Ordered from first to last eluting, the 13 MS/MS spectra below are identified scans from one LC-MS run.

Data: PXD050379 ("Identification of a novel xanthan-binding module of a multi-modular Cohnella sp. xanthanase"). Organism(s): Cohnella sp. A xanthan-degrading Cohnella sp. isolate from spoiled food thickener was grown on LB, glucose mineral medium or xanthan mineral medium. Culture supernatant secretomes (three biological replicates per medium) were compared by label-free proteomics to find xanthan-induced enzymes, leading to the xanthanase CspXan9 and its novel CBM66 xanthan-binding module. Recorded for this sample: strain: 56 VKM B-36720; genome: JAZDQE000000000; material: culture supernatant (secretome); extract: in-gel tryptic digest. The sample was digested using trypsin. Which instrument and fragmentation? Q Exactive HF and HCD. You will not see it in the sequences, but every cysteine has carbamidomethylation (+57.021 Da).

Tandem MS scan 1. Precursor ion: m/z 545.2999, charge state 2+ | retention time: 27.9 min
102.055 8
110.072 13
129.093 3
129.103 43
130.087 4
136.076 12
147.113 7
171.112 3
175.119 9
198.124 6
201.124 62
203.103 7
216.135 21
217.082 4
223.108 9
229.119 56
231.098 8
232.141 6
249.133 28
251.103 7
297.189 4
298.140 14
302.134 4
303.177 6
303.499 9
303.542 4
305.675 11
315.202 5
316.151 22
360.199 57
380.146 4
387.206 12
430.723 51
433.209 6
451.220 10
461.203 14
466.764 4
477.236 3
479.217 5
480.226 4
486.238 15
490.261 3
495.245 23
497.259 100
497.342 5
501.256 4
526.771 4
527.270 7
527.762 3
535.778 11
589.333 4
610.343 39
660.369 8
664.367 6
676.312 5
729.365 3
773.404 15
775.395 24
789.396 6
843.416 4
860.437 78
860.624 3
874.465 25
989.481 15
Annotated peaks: 175.119 y1 +R; 490.261 y4 +VSE; 589.333 y5 +V; 660.369 y6 +A; 775.395 y7 +D; 874.465 y8 +V; 216.135 b2 +SK; 315.202 b3 +V; 198.124 b2-H2O; 297.189 b3-H2O; 102.055 E immonium
Match: SKVDAVVSER
Reliability: 90%
Intensity explained: 12%
Order not fixed by the main ion series: S1-K2, V7-E9

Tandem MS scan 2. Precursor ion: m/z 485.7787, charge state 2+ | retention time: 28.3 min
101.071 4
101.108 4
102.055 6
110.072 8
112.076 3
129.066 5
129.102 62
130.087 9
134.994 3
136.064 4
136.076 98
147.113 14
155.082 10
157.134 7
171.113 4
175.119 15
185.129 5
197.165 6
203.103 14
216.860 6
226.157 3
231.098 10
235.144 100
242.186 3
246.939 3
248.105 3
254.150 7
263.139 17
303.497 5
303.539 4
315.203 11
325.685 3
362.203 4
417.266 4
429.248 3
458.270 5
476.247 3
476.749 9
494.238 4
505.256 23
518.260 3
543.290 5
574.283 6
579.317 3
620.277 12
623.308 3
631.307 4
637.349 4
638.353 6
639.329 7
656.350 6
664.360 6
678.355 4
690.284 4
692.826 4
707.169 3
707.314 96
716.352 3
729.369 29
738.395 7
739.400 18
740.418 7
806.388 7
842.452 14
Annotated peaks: 147.113 y1 +K; 315.203 y3 +PA; 429.248 y4 +N; 543.290 y5 +N; 729.369 y6 +W; 842.452 y7 +I; 242.186 b2 +KI; 656.350 b5 +WNN; 129.102 y1-H2O; 130.087 y1-NH3; 639.329 b5-NH3; 101.108 a1
Match: KIWNNPAK
Reliability: 90%
Intensity explained: 22%
Order not fixed by the main ion series: P6-A7

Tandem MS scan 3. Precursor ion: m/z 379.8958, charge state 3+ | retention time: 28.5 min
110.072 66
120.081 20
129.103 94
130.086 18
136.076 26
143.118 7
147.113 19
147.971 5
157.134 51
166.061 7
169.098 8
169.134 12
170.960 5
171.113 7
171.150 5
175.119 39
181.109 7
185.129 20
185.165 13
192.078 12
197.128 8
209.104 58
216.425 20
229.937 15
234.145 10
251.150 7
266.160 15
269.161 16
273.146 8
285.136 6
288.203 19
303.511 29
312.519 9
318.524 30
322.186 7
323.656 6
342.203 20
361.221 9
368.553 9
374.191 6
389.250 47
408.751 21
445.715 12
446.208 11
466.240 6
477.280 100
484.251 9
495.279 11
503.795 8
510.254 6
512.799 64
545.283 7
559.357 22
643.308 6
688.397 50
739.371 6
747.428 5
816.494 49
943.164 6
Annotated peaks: 175.119 y1 +R; 288.203 y2 +L; 389.250 y3 +T; 559.357 y5 +GL; 688.397 y6 +E; 816.494 y7 +K; 408.751 y7²⁺; 477.280 y8²⁺ +H; 318.524 y8³⁺; 512.799 y9²⁺ +A; 342.203 y9³⁺; 185.129 b2 +LA; 322.186 b3 +H; 503.795 y9-H2O²⁺; 157.134 a2; 143.118 internal GL-CO; 171.113 internal GL; 181.109 internal AH-CO; 209.104 internal AH; 266.160 internal HK; 466.240 internal AHKE; 110.072 H immonium
Match: LAHKEGLTLR
Reliability: 99%
Intensity explained: 60%
Order not fixed by the main ion series: G6-L7

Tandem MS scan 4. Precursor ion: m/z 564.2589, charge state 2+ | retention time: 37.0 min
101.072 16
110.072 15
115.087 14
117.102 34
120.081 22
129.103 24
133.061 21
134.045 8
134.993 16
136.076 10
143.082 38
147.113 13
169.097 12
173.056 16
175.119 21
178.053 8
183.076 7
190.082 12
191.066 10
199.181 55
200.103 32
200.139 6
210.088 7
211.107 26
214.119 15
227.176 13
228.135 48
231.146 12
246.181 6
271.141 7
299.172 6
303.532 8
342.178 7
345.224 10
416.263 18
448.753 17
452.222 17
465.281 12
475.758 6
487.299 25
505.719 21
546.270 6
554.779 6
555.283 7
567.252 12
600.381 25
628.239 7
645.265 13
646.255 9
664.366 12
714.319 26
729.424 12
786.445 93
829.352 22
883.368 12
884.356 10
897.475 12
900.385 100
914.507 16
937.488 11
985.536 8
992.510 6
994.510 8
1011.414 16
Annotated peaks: 175.119 y1 +R; 452.222 y3 +NY; 567.252 y4 +D; 714.319 y5 +F; 829.352 y6 +D; 900.385 y7 +A; 228.135 b2 +VQ; 299.172 b3 +A; 883.368 y7-NH3; 1011.414 y8-NH3; 505.719 y8-H2O²⁺; 211.107 b2-NH3; 200.139 a2; 101.072 Q immonium; 120.081 F immonium; 136.076 Y immonium
Match: VQADFDNYR
Reliability: 99%
Intensity explained: 33%
Order not fixed by the main ion series: V1-Q2, N7-Y8

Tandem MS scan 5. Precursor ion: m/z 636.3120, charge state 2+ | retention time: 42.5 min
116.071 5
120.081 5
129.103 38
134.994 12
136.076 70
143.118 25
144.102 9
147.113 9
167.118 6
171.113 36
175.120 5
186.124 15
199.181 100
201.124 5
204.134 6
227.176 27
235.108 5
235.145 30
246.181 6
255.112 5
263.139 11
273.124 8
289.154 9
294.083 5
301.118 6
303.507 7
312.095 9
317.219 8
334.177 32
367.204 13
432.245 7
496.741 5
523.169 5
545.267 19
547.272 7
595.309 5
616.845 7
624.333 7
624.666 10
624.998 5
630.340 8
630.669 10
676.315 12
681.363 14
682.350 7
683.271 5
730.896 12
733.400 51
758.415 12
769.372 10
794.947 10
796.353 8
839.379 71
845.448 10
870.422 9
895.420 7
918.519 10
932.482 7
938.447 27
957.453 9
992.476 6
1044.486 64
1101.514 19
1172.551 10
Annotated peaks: 147.113 y1 +K; 204.134 y2 +G; 317.219 y3 +L; 432.245 y4 +D; 547.272 y5 +D; 676.315 y6 +E; 839.379 y7 +Y; 938.447 y8 +V; 1101.514 y9 +Y; 1172.551 y10 +A; 171.113 b2 +VA; 334.177 b3 +Y; 129.103 y1-H2O; 186.124 y2-H2O; 143.118 a2; 523.169 internal YEDD; 136.076 Y immonium
Match: VAYVYEDDLGK
Reliability: 99%
Intensity explained: 39%
Order not fixed by the main ion series: none

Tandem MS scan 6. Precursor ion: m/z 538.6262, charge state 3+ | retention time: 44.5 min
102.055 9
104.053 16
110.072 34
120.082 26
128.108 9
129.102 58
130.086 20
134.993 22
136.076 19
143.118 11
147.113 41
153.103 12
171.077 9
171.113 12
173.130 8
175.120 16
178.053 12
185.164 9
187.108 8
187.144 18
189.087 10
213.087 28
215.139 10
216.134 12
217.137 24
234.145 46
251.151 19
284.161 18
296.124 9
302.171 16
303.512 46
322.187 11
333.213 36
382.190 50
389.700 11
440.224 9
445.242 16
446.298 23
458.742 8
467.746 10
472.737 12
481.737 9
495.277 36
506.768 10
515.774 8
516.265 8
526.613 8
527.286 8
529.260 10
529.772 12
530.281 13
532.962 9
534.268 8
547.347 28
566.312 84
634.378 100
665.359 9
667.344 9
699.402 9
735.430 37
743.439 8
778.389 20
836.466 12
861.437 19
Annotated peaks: 147.113 y1 +K; 234.145 y2 +S; 333.213 y3 +V; 446.298 y4 +I; 547.347 y5 +T; 634.378 y6 +S; 735.430 y7 +T; 836.466 y8 +T; 382.190 b3 +MIH; 495.277 b4 +L; 566.312 b5 +A; 778.389 b7 +PD; 389.700 b7²⁺; 440.224 b8²⁺ +T; 534.268 b10²⁺ +TS; 129.102 y1-H2O; 130.086 y1-NH3; 216.134 y2-H2O; 215.139 y4-NH3²⁺; 467.746 y9-NH3²⁺; 515.774 y10-H2O²⁺; 516.265 y10-NH3²⁺; 861.437 b8-H2O; 481.737 b9-H2O²⁺; 217.137 a2; 171.077 internal TS-H2O; 187.108 internal VS; 189.087 internal TS; 213.087 internal PD; 251.151 internal IH; 284.161 internal STI-H2O; 302.171 internal STI; 322.187 internal HLA; 104.053 M immonium; 110.072 H immonium
Match: MIHLAPDTTSTIVSK
Reliability: 99%
Intensity explained: 70%
Order not fixed by the main ion series: M1-H3, P6-D7

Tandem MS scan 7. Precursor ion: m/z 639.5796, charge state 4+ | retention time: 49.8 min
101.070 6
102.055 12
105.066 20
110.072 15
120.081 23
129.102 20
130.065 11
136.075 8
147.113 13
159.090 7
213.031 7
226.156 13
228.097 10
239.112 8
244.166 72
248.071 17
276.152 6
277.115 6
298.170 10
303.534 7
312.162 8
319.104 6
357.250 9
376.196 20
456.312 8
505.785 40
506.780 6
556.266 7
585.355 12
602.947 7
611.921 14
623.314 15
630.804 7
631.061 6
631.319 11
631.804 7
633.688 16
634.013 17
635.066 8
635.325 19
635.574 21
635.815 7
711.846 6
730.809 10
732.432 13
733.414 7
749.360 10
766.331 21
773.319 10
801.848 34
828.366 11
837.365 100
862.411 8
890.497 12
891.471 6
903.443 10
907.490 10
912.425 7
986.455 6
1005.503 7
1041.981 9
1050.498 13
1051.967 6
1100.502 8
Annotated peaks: 147.113 y1 +K; 244.166 y2 +P; 357.250 y3 +L; 456.312 y4 +V; 585.355 y5 +E; 732.432 y6 +F; 890.497 y8 +GT; 623.314 b5; 312.162 b5²⁺; 376.196 b6²⁺ +Q; 711.846 b11²⁺; 912.425 b15²⁺; 1050.498 b17²⁺ +FE; 129.102 y1-H2O; 226.156 y2-H2O; 903.443 b15-H2O²⁺; 1041.981 b17-NH3²⁺; 635.066 prec-H2O⁴⁺; 635.325 prec-NH3⁴⁺; 101.070 Q immonium; 102.055 E immonium; 110.072 H immonium; 120.081 F immonium; 159.090 W immonium; 635.574 prec-NH3⁴⁺ 13C
Match: TDRLHQLDKWEQDGTFEVLPK
Reliability: 99%
Intensity explained: 42%
Order not fixed by the main ion series: T1-H5, L7-E11, Q12-D13, G14-T15

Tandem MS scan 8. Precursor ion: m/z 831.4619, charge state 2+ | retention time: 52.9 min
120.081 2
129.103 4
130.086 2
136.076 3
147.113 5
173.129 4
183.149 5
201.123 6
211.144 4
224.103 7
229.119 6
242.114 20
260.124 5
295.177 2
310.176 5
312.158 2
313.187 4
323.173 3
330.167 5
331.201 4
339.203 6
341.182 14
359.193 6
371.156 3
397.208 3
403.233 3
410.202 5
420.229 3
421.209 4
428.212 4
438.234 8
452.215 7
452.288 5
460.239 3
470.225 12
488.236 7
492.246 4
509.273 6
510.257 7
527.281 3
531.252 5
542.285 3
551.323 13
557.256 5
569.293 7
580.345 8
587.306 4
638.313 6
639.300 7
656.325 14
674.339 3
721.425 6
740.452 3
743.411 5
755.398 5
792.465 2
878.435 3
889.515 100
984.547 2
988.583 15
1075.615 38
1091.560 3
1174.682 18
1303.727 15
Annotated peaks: 147.113 y1 +K; 310.176 y2 +Y; 438.234 y3 +Q; 551.323 y4 +I; 721.425 y6 +GI; 792.465 y7 +A; 889.515 y8 +P; 988.583 y9 +V; 1075.615 y10 +S; 1174.682 y11 +V; 1303.727 y12 +E; 260.124 b3 +GTT; 359.193 b4 +V; 488.236 b5 +E; 587.306 b6 +V; 674.339 b7 +S; 129.103 y1-H2O; 130.086 y1-NH3; 421.209 y3-NH3; 242.114 b3-H2O; 341.182 b4-H2O; 470.225 b5-H2O; 569.293 b6-H2O; 656.325 b7-H2O; 755.398 b8-H2O; 460.239 a5; 173.129 internal TV-CO; 201.123 internal TV; 229.119 internal VE; 312.158 internal TVE-H2O; 330.167 internal TVE; 339.203 internal PAGI; 452.288 internal PAGII; 580.345 internal PAGIIQ; 136.076 Y immonium
Match: GTTVEVSVPAGIIQYK
Reliability: 99%
Intensity explained: 76%
Order not fixed by the main ion series: G1-T3, G11-I12

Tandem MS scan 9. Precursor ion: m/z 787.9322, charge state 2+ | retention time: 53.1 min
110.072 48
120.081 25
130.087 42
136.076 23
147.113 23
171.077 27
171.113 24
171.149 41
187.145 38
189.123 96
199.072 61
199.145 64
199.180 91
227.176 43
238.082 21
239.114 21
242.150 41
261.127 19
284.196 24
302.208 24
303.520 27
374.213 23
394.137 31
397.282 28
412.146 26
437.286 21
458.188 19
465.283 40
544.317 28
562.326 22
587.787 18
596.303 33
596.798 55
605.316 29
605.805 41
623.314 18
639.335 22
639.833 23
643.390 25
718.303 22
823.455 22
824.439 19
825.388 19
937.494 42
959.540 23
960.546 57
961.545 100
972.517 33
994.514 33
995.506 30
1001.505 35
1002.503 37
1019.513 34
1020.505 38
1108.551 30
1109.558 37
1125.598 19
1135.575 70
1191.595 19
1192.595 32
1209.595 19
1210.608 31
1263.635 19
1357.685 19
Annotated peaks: 643.390 y5; 972.517 y8 +DDV; 1135.575 y9 +Y; 1263.635 y10 +Q; 199.145 b2 +VV; 623.314 y10-H2O²⁺; 171.149 a2; 136.076 Y immonium
Match: VVLQYDDVINLQR
Reliability: 90%
Intensity explained: 14%
Order not fixed by the main ion series: D6-V8, I9-R13

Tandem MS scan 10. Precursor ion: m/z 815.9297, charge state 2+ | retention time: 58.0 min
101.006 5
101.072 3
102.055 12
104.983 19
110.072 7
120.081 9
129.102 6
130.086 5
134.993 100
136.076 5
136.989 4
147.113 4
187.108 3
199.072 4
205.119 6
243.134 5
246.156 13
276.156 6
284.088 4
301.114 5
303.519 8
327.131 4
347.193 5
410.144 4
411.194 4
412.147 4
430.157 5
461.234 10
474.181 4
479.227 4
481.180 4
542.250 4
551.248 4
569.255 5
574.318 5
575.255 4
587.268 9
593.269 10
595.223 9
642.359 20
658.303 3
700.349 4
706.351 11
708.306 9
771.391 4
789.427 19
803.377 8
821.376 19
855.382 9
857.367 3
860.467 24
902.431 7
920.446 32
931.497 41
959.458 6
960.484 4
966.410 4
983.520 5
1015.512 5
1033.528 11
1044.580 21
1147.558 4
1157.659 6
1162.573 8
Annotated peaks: 246.156 y2 +AR; 642.359 y6; 789.427 y7 +F; 860.467 y8 +A; 931.497 y9 +A; 1044.580 y10 +I; 1157.659 y11 +L; 474.181 b5; 587.268 b6 +L; 700.349 b7 +I; 771.391 b8 +A; 327.131 b4-H2O; 569.255 b6-H2O; 101.072 a2; 102.055 E immonium; 120.081 F immonium
Match: GASEELIAAFPAIDAR
Reliability: 90%
Intensity explained: 32%
Order not fixed by the main ion series: G1-E5, P11-D14, A15-R16

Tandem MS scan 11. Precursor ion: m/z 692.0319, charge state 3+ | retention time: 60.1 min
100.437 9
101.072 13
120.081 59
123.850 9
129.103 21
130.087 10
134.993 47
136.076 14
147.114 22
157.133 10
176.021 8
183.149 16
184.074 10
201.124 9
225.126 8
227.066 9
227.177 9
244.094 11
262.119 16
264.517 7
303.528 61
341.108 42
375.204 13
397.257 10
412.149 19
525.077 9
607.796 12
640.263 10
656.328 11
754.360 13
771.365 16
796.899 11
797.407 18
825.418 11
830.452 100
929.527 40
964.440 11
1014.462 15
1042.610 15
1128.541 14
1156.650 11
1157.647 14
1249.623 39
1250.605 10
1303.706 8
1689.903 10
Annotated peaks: 147.114 y1 +K; 397.257 y3 +HL; 830.452 y7; 929.527 y8 +V; 1042.610 y9 +L; 1156.650 y10 +N; 1303.706 y11 +F; 244.094 b2 +QD; 771.365 b8; 129.103 y1-H2O; 130.087 y1-NH3; 227.066 b2-NH3; 341.108 b3-NH3; 412.149 b4-NH3; 640.263 b7-H2O; 1014.462 b10-H2O; 1128.541 b11-NH3; 101.072 a1; 262.119 internal FN; 375.204 internal LFN; 120.081 F immonium; 1157.647 y10 13C
Match: QDNAAGTLFNLVGFQTHLK
Reliability: 90%
Intensity explained: 57%
Order not fixed by the main ion series: Q1-D2, N3-L8, G13-T16, H17-L18

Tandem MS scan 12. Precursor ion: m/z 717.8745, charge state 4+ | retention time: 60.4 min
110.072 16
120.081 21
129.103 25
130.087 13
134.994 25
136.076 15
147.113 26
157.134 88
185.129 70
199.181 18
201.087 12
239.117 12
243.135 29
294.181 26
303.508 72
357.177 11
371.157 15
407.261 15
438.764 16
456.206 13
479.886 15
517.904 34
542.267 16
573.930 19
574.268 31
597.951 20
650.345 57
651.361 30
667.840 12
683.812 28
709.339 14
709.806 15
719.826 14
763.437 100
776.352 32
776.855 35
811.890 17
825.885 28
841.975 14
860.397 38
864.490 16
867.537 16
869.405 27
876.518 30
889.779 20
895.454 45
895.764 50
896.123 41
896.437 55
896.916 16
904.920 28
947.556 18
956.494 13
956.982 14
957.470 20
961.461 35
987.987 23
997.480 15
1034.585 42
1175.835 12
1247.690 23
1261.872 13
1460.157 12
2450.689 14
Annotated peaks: 147.113 y1 +K; 294.181 y2 +F; 407.261 y3 +L; 650.345 y5 +NE; 763.437 y6 +I; 876.518 y7 +I; 438.764 y7²⁺; 947.556 y8 +A; 1034.585 y9 +S; 1247.690 y12 +GGV; 841.975 y16²⁺; 895.454 y25³⁺; 185.129 b2 +LA; 961.461 b19²⁺; 129.103 y1-H2O; 130.087 y1-NH3; 651.361 y13-NH3²⁺; 987.987 b20-H2O²⁺; 157.134 a2; 243.135 internal IE; 357.177 internal INE; 371.157 internal PASD; 110.072 H immonium; 120.081 F immonium
Match: LAPASDHHIEDLHNAGGVSAIINELFK
Reliability: 90%
Intensity explained: 46%
Order not fixed by the main ion series: L1-A2, P3-D11, L12-A15, G16-V18, N23-E24

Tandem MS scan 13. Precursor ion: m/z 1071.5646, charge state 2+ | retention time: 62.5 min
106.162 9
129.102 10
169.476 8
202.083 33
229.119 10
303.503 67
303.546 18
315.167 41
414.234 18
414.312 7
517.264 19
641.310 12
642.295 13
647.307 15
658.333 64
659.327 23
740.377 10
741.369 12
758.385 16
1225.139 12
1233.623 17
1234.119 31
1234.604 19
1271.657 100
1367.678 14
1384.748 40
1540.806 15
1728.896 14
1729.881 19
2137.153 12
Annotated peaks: 658.333 y6; 1271.657 y11; 1384.748 y12 +L; 1728.896 y16; 202.083 b2 +SN; 315.167 b3 +L; 414.234 b4 +V; 659.327 b7 +GMG; 758.385 b8 +V; 129.102 y1-H2O; 641.310 b7-H2O; 642.295 b7-NH3; 740.377 b8-H2O; 741.369 b8-NH3
Match: SNLVGMGVLPLQFQPGNGWK
Reliability: 90%
Intensity explained: 58%
Order not fixed by the main ion series: S1-N2, G5-G7, P10-Q14, P15-K20